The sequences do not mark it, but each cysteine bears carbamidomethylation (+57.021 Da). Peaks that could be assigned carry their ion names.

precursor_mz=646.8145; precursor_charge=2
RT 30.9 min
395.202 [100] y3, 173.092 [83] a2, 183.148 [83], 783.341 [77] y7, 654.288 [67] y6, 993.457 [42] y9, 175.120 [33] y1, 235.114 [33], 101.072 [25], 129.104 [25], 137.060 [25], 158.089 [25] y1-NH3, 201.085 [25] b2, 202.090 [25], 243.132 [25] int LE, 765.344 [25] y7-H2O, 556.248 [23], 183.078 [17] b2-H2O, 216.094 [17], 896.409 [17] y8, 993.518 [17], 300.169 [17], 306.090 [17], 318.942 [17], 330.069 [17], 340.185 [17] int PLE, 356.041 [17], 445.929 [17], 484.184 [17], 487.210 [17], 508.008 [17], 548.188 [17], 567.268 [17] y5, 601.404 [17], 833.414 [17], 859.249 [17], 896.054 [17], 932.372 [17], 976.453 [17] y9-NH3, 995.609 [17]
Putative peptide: EAVPLESGDYGR (99%)
Explained intensity: 52%
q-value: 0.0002

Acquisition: Cleaved with trypsin.